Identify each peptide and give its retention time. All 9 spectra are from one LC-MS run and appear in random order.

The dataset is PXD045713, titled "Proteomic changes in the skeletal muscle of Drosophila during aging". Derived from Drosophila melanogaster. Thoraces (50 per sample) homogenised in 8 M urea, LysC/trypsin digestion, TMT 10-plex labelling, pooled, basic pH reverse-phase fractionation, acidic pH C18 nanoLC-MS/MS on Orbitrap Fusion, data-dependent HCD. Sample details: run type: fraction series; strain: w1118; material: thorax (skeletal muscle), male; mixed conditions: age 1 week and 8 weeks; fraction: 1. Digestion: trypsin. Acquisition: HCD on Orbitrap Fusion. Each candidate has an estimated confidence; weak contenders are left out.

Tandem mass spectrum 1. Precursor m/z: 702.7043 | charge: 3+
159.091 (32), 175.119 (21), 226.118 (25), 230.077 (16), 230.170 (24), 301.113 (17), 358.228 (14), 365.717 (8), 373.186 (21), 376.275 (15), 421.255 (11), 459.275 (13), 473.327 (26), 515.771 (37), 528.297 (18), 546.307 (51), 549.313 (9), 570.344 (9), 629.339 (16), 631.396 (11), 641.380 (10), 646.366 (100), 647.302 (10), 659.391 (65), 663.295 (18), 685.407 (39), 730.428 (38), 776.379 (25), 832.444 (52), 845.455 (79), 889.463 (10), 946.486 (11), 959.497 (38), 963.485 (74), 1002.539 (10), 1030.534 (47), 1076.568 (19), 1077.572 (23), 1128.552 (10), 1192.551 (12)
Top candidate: (tmt)-QTSIADNAIMWPQFVR, very high
Ions assigned:
159.091 32 imm W
175.119 21 y1
226.118 25 internal PQ
230.077 16 internal DN
230.170 24 tag ion
301.113 17 internal ADN
358.228 14 b1
365.717 8 none
373.186 21 internal PQF
376.275 15 none
421.255 11 y3
459.275 13 b2
473.327 26 none
515.771 37 none
528.297 18 b3-H2O
546.307 51 b3
549.313 9 y4
570.344 9 none
629.339 16 y5-NH3
631.396 11 a4
641.380 10 b4-H2O
646.366 100 y5
647.302 10 none
659.391 65 b4
663.295 18 none
685.407 39 none
730.428 38 b5
776.379 25 none
832.444 52 y6
845.455 79 b6
889.463 10 none
946.486 11 none
959.497 38 b7
963.485 74 y7
1002.539 10 a8
1030.534 47 b8
1076.568 19 y8
1077.572 23 y8 13C
1128.552 10 none
1192.551 12 none
Elution time: 111.6 minutes

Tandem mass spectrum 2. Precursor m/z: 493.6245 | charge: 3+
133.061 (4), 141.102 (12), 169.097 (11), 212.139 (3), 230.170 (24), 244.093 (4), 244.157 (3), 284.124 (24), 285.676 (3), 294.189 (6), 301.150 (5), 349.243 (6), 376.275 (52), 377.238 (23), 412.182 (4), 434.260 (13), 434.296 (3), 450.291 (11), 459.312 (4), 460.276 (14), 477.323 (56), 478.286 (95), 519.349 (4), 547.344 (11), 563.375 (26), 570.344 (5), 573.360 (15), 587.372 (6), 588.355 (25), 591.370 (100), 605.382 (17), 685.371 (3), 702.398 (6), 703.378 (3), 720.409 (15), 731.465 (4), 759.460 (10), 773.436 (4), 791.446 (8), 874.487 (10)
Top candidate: (tmt)-FTIPADQTK(tmt), very high
Ions assigned:
133.061 4 none
141.102 12 internal PA-CO
169.097 11 internal PA
212.139 3 none
230.170 24 tag ion
244.093 4 internal DQ
244.157 3 none
284.124 24 internal PAD
285.676 3 none
294.189 6 y3-H2O++
301.150 5 none
349.243 6 a1
376.275 52 y1
377.238 23 b1
412.182 4 internal PADQ
434.260 13 none
434.296 3 none
450.291 11 a2
459.312 4 y2-H2O
460.276 14 b2-H2O
477.323 56 y2
478.286 95 b2
519.349 4 none
547.344 11 none
563.375 26 a3
570.344 5 none
573.360 15 b3-H2O
587.372 6 y3-H2O
588.355 25 y3-NH3
591.370 100 b3
605.382 17 y3
685.371 3 none
702.398 6 y4-H2O
703.378 3 y4-NH3
720.409 15 y4
731.465 4 a5
759.460 10 b5
773.436 4 y5-H2O
791.446 8 y5
874.487 10 b6
Elution time: 64.8 minutes

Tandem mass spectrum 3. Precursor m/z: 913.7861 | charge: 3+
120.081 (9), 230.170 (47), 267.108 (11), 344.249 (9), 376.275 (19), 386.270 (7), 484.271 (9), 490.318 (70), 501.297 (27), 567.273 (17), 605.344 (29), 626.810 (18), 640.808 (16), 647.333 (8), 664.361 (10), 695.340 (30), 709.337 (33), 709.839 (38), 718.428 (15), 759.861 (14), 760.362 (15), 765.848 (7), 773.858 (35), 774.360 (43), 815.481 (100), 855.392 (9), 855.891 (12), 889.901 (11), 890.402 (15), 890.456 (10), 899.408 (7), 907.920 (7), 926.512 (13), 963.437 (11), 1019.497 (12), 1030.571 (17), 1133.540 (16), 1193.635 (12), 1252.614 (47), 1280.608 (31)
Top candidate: (tmt)-RDYPEEGGFHEYSQPLDNK(tmt), very high
Ions assigned:
120.081 9 imm F
230.170 47 tag ion
267.108 11 internal HE
344.249 9 none
376.275 19 y1
386.270 7 b1
484.271 9 b2-NH3
490.318 70 y2
501.297 27 b2
567.273 17 b8++
605.344 29 y3
626.810 18 none
640.808 16 b9++
647.333 8 b3-NH3
664.361 10 b3
695.340 30 none
709.337 33 b10++
709.839 38 b10++ 13C
718.428 15 y4
759.861 14 none
760.362 15 none
765.848 7 none
773.858 35 b11++
774.360 43 b11++ 13C
815.481 100 y5
855.392 9 b12++
855.891 12 b12++ 13C
889.901 11 b13-H2O++
890.402 15 b13-H2O++ 13C
890.456 10 b5
899.408 7 none
907.920 7 none
926.512 13 y6-NH3
963.437 11 none
1019.497 12 b6
1030.571 17 y7
1133.540 16 b8
1193.635 12 y8
1252.614 47 a9
1280.608 31 b9
Elution time: 43.5 minutes

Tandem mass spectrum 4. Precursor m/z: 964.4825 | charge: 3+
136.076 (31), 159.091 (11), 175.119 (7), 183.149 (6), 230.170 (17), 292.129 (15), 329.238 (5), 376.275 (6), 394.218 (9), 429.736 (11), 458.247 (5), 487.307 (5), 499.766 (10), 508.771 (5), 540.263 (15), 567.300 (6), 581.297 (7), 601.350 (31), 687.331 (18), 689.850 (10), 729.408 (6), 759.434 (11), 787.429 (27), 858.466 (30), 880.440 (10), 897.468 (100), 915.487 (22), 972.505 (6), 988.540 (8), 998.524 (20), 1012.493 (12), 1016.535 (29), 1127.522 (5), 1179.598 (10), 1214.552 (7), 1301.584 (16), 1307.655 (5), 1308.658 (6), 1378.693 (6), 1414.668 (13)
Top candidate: (tmt)-VGTNWAGTYQAVLSSDDPLFGGHNR, very high
Ions assigned:
136.076 31 imm Y
159.091 11 imm W
175.119 7 y1
183.149 6 none
230.170 17 tag ion
292.129 15 internal YQ
329.238 5 b1
376.275 6 none
394.218 9 none
429.736 11 none
458.247 5 none
487.307 5 b3
499.766 10 none
508.771 5 none
540.263 15 y5
567.300 6 none
581.297 7 none
601.350 31 b4
687.331 18 y6
689.850 10 none
729.408 6 none
759.434 11 a5
787.429 27 b5
858.466 30 b6
880.440 10 y8-NH3
897.468 100 y8
915.487 22 b7
972.505 6 none
988.540 8 a8
998.524 20 b8-H2O
1012.493 12 y9
1016.535 29 b8
1127.522 5 y10
1179.598 10 b9
1214.552 7 y11
1301.584 16 y12
1307.655 5 b10
1308.658 6 b10 13C
1378.693 6 b11
1414.668 13 y13
Elution time: 112.2 minutes

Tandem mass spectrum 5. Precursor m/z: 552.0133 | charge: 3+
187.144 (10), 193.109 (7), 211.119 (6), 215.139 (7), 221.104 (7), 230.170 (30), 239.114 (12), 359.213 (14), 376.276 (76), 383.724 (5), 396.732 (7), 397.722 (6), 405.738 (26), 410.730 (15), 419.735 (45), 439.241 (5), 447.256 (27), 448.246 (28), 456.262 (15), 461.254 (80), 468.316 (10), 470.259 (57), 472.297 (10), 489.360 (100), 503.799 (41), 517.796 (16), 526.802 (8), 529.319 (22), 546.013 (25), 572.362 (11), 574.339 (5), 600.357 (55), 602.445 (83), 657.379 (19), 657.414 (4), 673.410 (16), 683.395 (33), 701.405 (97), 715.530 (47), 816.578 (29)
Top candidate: (tmt)-ELGATHTLLLK(tmt), very high
Ions assigned:
187.144 10 internal TL-CO
193.109 7 none
211.119 6 internal TH-CO
215.139 7 internal TL
221.104 7 internal TH-H2O
230.170 30 tag ion
239.114 12 internal TH
359.213 14 b1
376.276 76 y1
383.724 5 none
396.732 7 none
397.722 6 none
405.738 26 none
410.730 15 b6-H2O++
419.735 45 b6++
439.241 5 none
447.256 27 none
448.246 28 none
456.262 15 none
461.254 80 b7-H2O++
468.316 10 y6-H2O++
470.259 57 b7++
472.297 10 b2
489.360 100 y2
503.799 41 none
517.796 16 b8-H2O++
526.802 8 b8++
529.319 22 b3
546.013 25 precursor-H2O+++
572.362 11 a4
574.339 5 b9-H2O++
600.357 55 b4
602.445 83 y3
657.379 19 none
657.414 4 none
673.410 16 a5
683.395 33 b5-H2O
701.405 97 b5
715.530 47 y4
816.578 29 y5
Elution time: 71.6 minutes

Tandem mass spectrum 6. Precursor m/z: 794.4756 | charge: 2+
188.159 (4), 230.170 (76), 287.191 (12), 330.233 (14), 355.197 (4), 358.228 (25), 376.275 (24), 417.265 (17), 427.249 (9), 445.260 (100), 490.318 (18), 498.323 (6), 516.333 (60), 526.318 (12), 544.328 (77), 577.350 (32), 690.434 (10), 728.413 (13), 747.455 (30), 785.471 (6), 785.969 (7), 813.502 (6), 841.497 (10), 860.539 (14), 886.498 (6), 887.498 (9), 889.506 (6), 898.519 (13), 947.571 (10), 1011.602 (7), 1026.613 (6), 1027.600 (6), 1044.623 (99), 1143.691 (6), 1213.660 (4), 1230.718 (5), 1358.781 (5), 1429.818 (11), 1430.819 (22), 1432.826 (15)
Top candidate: (tmt)-GASVPSLGLSNK(tmt), very high
Ions assigned:
188.159 4 none
230.170 76 tag ion
287.191 12 b1
330.233 14 a2
355.197 4 internal ASVP
358.228 25 b2
376.275 24 y1
417.265 17 a3
427.249 9 b3-H2O
445.260 100 b3
490.318 18 y2
498.323 6 none
516.333 60 a4
526.318 12 b4-H2O
544.328 77 b4
577.350 32 y3
690.434 10 y4
728.413 13 b6
747.455 30 y5
785.471 6 precursor-H2O++
785.969 7 precursor-NH3++
813.502 6 a7
841.497 10 b7
860.539 14 y6
886.498 6 none
887.498 9 none
889.506 6 none
898.519 13 b8
947.571 10 y7
1011.602 7 b9
1026.613 6 y8-H2O
1027.600 6 y8-NH3
1044.623 99 y8
1143.691 6 y9
1213.660 4 none
1230.718 5 y10
1358.781 5 none
1429.818 11 none
1430.819 22 none
1432.826 15 none
Elution time: 65.6 minutes

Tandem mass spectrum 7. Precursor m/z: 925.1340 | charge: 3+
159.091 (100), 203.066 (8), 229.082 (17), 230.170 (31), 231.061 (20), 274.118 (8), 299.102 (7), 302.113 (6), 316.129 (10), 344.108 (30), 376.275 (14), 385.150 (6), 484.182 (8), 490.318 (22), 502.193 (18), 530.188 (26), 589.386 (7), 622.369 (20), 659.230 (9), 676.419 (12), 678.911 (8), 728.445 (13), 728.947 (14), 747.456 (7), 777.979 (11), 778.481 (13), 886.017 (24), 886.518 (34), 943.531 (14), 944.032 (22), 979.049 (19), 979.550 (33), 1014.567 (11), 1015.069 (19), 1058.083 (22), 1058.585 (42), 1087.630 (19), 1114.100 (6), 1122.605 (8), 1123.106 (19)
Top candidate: (ac)-ADDWESAADSEVVIRPTAAASVNK(tmt), very high
Ions assigned:
159.091 100 imm W
203.066 8 internal DS
229.082 17 b2
230.170 31 tag ion
231.061 20 internal DD
274.118 8 internal DW-CO
299.102 7 none
302.113 6 internal DW
316.129 10 internal WE
344.108 30 b3
376.275 14 y1
385.150 6 none
484.182 8 none
490.318 22 y2
502.193 18 a4
530.188 26 b4
589.386 7 y3
622.369 20 y10++
659.230 9 b5
676.419 12 y4
678.911 8 y11++
728.445 13 y12++
728.947 14 y12++ 13C
747.456 7 y5
777.979 11 y13++
778.481 13 y13++ 13C
886.017 24 y15++
886.518 34 y15++ 13C
943.531 14 y16++
944.032 22 y16++ 13C
979.049 19 y17++
979.550 33 y17++ 13C
1014.567 11 y18++
1015.069 19 y18++ 13C
1058.083 22 y19++
1058.585 42 y19++ 13C
1087.630 19 y9
1114.100 6 y20-NH3++
1122.605 8 y20++
1123.106 19 y20++ 13C
Elution time: 85.8 minutes

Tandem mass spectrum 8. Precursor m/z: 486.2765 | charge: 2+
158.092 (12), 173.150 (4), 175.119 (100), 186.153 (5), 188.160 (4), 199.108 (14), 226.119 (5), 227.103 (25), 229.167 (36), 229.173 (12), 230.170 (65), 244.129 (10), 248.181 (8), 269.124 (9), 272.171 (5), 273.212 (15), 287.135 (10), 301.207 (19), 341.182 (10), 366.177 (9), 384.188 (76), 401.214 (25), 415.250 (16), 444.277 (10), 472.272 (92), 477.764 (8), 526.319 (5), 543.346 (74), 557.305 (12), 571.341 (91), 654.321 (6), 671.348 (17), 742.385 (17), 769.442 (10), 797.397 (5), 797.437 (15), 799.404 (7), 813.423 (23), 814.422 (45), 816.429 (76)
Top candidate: (tmt)-ANGVPER, very high
Ions assigned:
158.092 12 y1-NH3
173.150 4 none
175.119 100 y1
186.153 5 none
188.160 4 none
199.108 14 internal PE-CO
226.119 5 none
227.103 25 internal PE
229.167 36 none
229.173 12 none
230.170 65 tag ion
244.129 10 none
248.181 8 none
269.124 9 none
272.171 5 none
273.212 15 a1
287.135 10 y2-NH3
301.207 19 b1
341.182 10 none
366.177 9 none
384.188 76 y3-NH3
401.214 25 y3
415.250 16 b2
444.277 10 a3
472.272 92 b3
477.764 8 precursor-NH3++
526.319 5 none
543.346 74 a4
557.305 12 y5
571.341 91 b4
654.321 6 y6-NH3
671.348 17 y6
742.385 17 none
769.442 10 a6
797.397 5 none
797.437 15 b6
799.404 7 none
813.423 23 none
814.422 45 none
816.429 76 none
Elution time: 28.0 minutes

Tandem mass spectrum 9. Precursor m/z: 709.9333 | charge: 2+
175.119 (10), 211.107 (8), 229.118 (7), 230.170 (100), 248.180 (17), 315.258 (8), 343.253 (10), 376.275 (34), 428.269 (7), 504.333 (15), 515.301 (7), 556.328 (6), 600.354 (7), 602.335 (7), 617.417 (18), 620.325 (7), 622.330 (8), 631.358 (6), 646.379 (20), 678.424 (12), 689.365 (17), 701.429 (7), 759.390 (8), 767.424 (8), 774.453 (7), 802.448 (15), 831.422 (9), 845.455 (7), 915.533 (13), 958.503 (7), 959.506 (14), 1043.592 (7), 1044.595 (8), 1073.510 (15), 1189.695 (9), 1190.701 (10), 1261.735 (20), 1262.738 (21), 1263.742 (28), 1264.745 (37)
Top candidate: (tmt)-PTSSSILQK(tmt), very high
Ions assigned:
175.119 10 none
211.107 8 none
229.118 7 none
230.170 100 tag ion
248.180 17 none
315.258 8 none
343.253 10 none
376.275 34 y1
428.269 7 b2
504.333 15 y2
515.301 7 b3
556.328 6 none
600.354 7 none
602.335 7 b4
617.417 18 y3
620.325 7 none
622.330 8 none
631.358 6 none
646.379 20 none
678.424 12 none
689.365 17 b5
701.429 7 none
759.390 8 none
767.424 8 none
774.453 7 a6
802.448 15 b6
831.422 9 none
845.455 7 none
915.533 13 b7
958.503 7 none
959.506 14 none
1043.592 7 b8
1044.595 8 b8 13C
1073.510 15 none
1189.695 9 none
1190.701 10 none
1261.735 20 none
1262.738 21 none
1263.742 28 none
1264.745 37 none
Elution time: 52.3 minutes